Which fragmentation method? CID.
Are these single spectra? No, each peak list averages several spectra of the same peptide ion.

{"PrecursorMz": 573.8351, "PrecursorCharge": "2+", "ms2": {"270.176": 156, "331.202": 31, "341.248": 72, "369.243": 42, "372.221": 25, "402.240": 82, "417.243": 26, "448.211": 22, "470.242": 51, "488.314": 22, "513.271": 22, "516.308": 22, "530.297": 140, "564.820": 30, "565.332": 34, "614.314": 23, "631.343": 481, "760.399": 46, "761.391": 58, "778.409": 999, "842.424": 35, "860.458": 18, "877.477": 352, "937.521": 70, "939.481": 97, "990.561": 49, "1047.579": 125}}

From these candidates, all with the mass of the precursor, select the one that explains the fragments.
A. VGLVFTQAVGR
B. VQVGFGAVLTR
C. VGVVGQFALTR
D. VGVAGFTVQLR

A = VGLVFTQAVGR. Matched fragment ions of the b and y series: 11 for A, 2 for B, 2 for C and 2 for D.

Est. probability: 0.99
Assignments: 270.176 b3; 331.202 y3; 341.248 a4; 369.243 b4; 402.240 y4; 417.243 internal-GLVF; 448.211 internal-FTQA; 488.314 a5; 513.271 y5-NH3; 516.308 b5; 530.297 y5; 564.820 parent-H2O^2; 614.314 y6-NH3; 631.343 y6; 760.399 y7-H2O; 778.409 y7; 860.458 y8-NH3; 877.477 y8; 990.561 y9; 1047.579 y10